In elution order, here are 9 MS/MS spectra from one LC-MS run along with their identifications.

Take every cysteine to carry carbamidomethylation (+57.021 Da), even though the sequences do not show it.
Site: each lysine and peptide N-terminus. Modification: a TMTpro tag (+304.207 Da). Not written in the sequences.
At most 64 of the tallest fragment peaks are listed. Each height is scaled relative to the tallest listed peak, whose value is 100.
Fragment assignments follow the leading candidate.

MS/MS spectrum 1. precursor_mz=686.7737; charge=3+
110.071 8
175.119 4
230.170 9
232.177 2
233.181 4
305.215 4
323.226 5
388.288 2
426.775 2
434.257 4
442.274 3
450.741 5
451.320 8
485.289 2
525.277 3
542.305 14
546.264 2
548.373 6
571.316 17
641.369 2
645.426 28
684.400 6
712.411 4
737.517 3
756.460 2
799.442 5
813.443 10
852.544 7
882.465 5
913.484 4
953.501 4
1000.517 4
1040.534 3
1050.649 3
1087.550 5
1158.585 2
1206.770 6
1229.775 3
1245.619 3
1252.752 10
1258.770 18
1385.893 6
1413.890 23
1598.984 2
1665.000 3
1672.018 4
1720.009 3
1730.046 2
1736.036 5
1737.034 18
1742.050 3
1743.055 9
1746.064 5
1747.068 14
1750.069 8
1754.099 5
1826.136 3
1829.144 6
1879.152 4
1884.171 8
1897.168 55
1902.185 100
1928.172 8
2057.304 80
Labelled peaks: 451.320 (y1), 548.373 (y2), 645.426 (y3), 1206.770 (y5), 737.517 (b1), 852.544 (b2), 426.775 (b2 2+), 1413.890 (b4), 756.460 (y4-H2O), 1385.893 (a4), 305.215 (whole tag)
Peptide: KDKEPPK [strong, 90%]
Calculated mass: 2057.2991 Da | Intensity explained: 15% | Observed mass: 2057.299 Da | Stretches of unproven order: K3-E4

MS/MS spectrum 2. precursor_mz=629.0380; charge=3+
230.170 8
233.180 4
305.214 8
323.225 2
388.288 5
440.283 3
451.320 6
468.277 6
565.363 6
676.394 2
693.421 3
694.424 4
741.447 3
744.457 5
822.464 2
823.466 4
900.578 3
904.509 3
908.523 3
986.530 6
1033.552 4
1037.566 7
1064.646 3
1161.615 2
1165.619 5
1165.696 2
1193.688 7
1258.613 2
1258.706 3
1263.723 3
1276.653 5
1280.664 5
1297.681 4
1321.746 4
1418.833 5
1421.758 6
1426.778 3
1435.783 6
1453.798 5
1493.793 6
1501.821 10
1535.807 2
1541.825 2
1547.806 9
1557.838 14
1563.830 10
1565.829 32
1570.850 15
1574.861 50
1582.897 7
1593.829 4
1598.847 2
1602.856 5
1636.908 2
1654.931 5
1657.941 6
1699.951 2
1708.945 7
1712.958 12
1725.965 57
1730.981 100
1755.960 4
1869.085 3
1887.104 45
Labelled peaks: 451.320 (y1), 565.363 (y2), 693.421 (y3), 822.464 (y4), 468.277 (b1), 900.578 (b2), 676.394 (y3-NH3), 440.283 (a1), 305.214 (whole tag)
Peptide: YKYEQNK [strong, 90%]
Calculated mass: 1884.0927 Da | Intensity explained: 7% | Observed mass: 1884.092 Da | Stretches of unproven order: none

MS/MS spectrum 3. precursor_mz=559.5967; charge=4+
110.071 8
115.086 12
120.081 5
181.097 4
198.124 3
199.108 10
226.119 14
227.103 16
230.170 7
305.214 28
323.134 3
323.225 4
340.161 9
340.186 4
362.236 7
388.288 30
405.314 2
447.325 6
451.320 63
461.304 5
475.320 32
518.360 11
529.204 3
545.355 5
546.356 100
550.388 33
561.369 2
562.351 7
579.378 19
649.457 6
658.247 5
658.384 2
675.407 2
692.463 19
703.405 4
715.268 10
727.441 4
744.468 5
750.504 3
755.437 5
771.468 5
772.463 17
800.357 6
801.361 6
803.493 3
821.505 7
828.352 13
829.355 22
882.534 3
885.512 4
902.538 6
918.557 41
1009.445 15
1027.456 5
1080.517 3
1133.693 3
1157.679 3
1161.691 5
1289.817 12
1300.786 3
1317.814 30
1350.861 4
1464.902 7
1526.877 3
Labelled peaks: 451.320 (y1), 579.378 (y2), 692.463 (y3), 821.505 (y4), 918.557 (y5), 1350.861 (y6), 1464.902 (y7), 362.236 (b1), 475.320 (b2), 546.356 (b3), 771.468 (b5), 885.512 (b6), 1317.814 (b7), 772.463 (b9 2+), 561.369 (y2-H2O), 562.351 (y2-NH3), 803.493 (y4-H2O), 1300.786 (b7-NH3), 1526.877 (b9-NH3), 447.325 (a2), 518.360 (a3), 1289.817 (a7), 198.124 (int PQ-CO), 199.108 (int PE-CO), 226.119 (int PQ), 227.103 (int PE), 340.161 (int PQN), 340.186 (int PEL), 675.407 (int QNK), 305.214 (whole tag)
Peptide: GLAPQNKPELQK [very strong, 99%]
Calculated mass: 2234.3568 Da | Intensity explained: 66% | Observed mass: 2234.358 Da | Stretches of unproven order: P4-Q5

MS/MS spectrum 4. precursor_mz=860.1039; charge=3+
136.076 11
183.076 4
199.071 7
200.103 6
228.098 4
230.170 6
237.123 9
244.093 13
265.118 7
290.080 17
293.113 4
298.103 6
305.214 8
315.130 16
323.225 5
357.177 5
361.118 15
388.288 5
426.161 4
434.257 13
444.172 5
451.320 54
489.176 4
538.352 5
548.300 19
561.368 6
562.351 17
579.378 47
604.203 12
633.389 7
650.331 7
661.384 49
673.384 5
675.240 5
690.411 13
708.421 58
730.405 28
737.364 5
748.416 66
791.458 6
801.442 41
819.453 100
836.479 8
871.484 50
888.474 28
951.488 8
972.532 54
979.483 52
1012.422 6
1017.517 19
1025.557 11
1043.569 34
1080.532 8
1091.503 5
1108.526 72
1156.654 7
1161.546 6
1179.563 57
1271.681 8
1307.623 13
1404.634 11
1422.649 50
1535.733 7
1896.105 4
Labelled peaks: 451.320 (y1), 579.378 (y2), 708.421 (y3), 871.484 (y4), 972.532 (y5), 1043.569 (y6), 1156.654 (y7), 1271.681 (y8), 434.257 (b1), 548.300 (b2), 661.384 (b3), 748.416 (b4), 819.453 (b5), 979.483 (b6), 1108.526 (b7), 1179.563 (b8), 1307.623 (b9), 1422.649 (b10), 1535.733 (b11), 561.368 (y2-H2O), 562.351 (y2-NH3), 690.411 (y3-H2O), 1025.557 (y6-H2O), 730.405 (b4-H2O), 801.442 (b5-H2O), 1091.503 (b7-NH3), 1161.546 (b8-H2O), 1404.634 (b10-H2O), 633.389 (a3), 791.458 (a5), 951.488 (a6), 1080.532 (a7), 200.103 (int AQ), 237.123 (int TY-CO), 244.093 (int QD), 265.118 (int TY), 290.080 (int CE), 293.113 (int YE), 315.130 (int AQD), 357.177 (int QDL), 361.118 (int ACE), 444.172 (int EAQD), 489.176 (int CEAQ), 136.076 (imm. Y), 305.214 (whole tag)
Peptide: ENLSACEAQDLATYEQK [very strong, 99%]
Calculated mass: 2577.2878 Da | Intensity explained: 88% | Observed mass: 2577.290 Da | Stretches of unproven order: none

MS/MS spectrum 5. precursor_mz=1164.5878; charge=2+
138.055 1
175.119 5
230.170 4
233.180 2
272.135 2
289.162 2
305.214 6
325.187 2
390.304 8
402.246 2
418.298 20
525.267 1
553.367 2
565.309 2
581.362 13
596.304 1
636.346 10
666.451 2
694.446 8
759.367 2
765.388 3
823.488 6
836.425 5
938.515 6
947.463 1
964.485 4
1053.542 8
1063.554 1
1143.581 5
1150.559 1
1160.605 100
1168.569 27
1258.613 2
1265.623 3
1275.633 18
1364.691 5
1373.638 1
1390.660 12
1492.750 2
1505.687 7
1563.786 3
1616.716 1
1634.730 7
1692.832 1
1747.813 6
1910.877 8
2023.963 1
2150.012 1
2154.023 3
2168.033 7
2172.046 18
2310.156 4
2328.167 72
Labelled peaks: 175.119 (y1), 289.162 (y2), 402.246 (y3), 565.309 (y4), 636.346 (y5), 765.388 (y6), 836.425 (y7), 964.485 (y8), 1063.554 (y9), 1160.605 (y10), 1275.633 (y11), 1390.660 (y12), 1505.687 (y13), 1634.730 (y14), 1747.813 (y15), 1910.877 (y16), 418.298 (b1), 581.362 (b2), 694.446 (b3), 823.488 (b4), 938.515 (b5), 1053.542 (b6), 1168.569 (b7), 1265.623 (b8), 1364.691 (b9), 1492.750 (b10), 1563.786 (b11), 1692.832 (b12), 272.135 (y2-NH3), 947.463 (y8-NH3), 1143.581 (y10-NH3), 1258.613 (y11-NH3), 1373.638 (y12-NH3), 1616.716 (y14-H2O), 1150.559 (b7-H2O), 390.304 (a1), 553.367 (a2), 666.451 (a3), 2328.167 (parent), 325.187 (int PVQ), 525.267 (int PVQAE), 596.304 (int PVQAEA), 305.214 (whole tag)
Peptide: LYLEDDDPVQAEAYINR [very strong, 99%]
Calculated mass: 2327.1606 Da | Intensity explained: 91% | Observed mass: 2327.161 Da | Stretches of unproven order: none

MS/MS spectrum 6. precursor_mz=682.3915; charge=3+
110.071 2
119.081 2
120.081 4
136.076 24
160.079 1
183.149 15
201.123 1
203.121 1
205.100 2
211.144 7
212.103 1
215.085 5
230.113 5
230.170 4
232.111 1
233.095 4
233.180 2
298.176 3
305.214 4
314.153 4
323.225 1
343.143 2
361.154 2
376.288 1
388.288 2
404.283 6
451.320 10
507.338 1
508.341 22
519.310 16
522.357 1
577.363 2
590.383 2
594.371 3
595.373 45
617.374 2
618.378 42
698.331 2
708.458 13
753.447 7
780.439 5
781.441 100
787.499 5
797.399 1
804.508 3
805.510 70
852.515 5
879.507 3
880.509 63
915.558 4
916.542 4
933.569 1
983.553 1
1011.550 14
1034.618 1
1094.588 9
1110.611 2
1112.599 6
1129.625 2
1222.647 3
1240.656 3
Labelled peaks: 451.320 (y1), 508.341 (y2), 595.373 (y3), 708.458 (y4), 805.510 (y5), 933.569 (y6), 1034.618 (y7), 404.283 (b1), 519.310 (b2), 618.378 (b3), 781.441 (b4), 880.509 (b5), 1011.550 (b6), 1112.599 (b7), 1240.656 (b8), 577.363 (y3-H2O), 787.499 (y5-H2O), 915.558 (y6-H2O), 916.542 (y6-NH3), 1094.588 (b7-H2O), 1222.647 (b8-H2O), 376.288 (a1), 590.383 (a3), 753.447 (a4), 852.515 (a5), 983.553 (a6), 183.149 (int PL-CO), 201.123 (int LS), 205.100 (int MT-CO), 211.144 (int PL), 212.103 (int TQ-H2O), 215.085 (int MT-H2O), 230.113 (int TQ), 233.095 (int MT), 298.176 (int PLS), 343.143 (int MTQ-H2O), 361.154 (int MTQ), 136.076 (imm. Y), 305.214 (whole tag)
Peptide: VDVYVMTQPLSGK [very strong, 99%]
Calculated mass: 2044.1524 Da | Intensity explained: 91% | Observed mass: 2044.153 Da | Stretches of unproven order: none

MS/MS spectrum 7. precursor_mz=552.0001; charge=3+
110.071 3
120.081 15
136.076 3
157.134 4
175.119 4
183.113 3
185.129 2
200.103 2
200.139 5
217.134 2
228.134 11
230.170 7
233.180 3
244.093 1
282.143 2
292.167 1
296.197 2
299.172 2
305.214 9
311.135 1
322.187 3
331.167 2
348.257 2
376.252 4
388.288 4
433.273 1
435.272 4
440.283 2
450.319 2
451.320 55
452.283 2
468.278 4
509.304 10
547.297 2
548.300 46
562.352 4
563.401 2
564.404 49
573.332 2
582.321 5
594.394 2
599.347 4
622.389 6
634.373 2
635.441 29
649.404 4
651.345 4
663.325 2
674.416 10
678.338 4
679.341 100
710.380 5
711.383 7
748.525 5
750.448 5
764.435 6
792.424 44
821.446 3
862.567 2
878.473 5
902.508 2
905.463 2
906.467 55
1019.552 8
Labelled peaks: 451.320 (y1), 564.404 (y2), 635.441 (y3), 748.525 (y4), 862.567 (y5), 376.252 (b1), 433.273 (b2), 548.300 (b3), 679.341 (b4), 792.424 (b5), 906.467 (b6), 1019.552 (b7), 348.257 (a1), 651.345 (a4), 878.473 (a6), 157.134 (int LA-CO), 185.129 (int LA), 200.139 (int LN-CO), 228.134 (int LN), 299.172 (int NLA), 305.214 (whole tag)
Peptide: AGDMLNLALK [very strong, 99%]
Calculated mass: 1652.9781 Da | Intensity explained: 73% | Observed mass: 1652.978 Da | Stretches of unproven order: none

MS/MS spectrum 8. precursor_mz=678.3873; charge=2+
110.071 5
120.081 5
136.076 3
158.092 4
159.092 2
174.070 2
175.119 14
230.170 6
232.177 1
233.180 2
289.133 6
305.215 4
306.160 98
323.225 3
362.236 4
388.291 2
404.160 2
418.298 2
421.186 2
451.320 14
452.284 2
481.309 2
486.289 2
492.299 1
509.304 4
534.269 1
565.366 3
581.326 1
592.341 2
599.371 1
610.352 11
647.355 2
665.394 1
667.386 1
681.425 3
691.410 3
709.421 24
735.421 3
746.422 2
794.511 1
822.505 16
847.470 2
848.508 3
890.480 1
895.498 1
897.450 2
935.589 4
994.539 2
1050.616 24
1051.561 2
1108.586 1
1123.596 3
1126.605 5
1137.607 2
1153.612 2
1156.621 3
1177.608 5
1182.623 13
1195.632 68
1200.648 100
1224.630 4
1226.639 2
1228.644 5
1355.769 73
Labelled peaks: 175.119 (y1), 306.160 (y2), 421.186 (y3), 534.269 (y4), 647.355 (y5), 746.422 (y6), 847.470 (y7), 994.539 (y8), 362.236 (b1), 509.304 (b2), 610.352 (b3), 709.421 (b4), 822.505 (b5), 935.589 (b6), 1050.616 (b7), 158.092 (y1-NH3), 289.133 (y2-NH3), 404.160 (y3-NH3), 592.341 (b3-H2O), 691.410 (b4-H2O), 481.309 (a2), 681.425 (a4), 794.511 (a5), 1355.769 (parent), 120.081 (imm. F), 305.215 (whole tag)
Peptide: GFTVIIDMR [very strong, 99%]
Calculated mass: 1354.7603 Da | Intensity explained: 53% | Observed mass: 1354.760 Da | Stretches of unproven order: none

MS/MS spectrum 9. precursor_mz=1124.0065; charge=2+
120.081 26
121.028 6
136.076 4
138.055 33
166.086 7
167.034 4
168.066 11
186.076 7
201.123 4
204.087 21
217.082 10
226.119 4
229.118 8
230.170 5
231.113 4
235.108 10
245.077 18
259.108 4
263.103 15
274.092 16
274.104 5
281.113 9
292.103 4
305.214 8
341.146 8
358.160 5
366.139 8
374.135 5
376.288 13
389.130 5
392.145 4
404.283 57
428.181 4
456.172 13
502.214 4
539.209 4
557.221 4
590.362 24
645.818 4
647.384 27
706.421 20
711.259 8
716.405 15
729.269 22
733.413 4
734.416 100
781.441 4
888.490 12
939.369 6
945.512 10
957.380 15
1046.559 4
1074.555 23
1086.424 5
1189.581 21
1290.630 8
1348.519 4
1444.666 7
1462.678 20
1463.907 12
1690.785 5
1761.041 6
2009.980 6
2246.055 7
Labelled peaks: 166.086 (y1), 281.113 (y2), 428.181 (y3), 557.221 (y4), 957.380 (y8), 404.283 (b1), 590.362 (b2), 647.384 (b3), 734.416 (b4), 888.490 (b6), 945.512 (b7), 1074.555 (b8), 1189.581 (b9), 1290.630 (b10), 1462.678 (b12), 1690.785 (b14), 263.103 (y2-H2O), 539.209 (y4-H2O), 939.369 (y8-H2O), 716.405 (b4-H2O), 1444.666 (b12-H2O), 376.288 (a1), 706.421 (a4), 1046.559 (a8), 201.123 (int DL-CO), 217.082 (int DT), 229.118 (int DL), 245.077 (int ED), 274.104 (int DTG), 341.146 (int PGGE), 358.160 (int LDE), 374.135 (int DEF-H2O), 389.130 (int DTGD), 392.145 (int DEF), 456.172 (int PGGED), 120.081 (imm. F), 305.214 (whole tag)
Peptide: VWGSPGGEDTGDLDEFDF [very strong, 99%]
Calculated mass: 2245.9976 Da | Intensity explained: 71% | Observed mass: 2245.998 Da | Stretches of unproven order: P5-G6, G11-D12, L13-D14

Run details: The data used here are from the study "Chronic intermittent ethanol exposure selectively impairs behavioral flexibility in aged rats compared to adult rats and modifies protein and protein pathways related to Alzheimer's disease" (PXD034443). The sample was prepared from Rattus norvegicus. Experimental condition: material: hippocampus; time: young adult (8 weeks old at start); tmt mix: ethanol gavage and water gavage rats; fraction: 13. The enzyme used for digestion was trypsin. Note that the instrument was Q Exactive HF.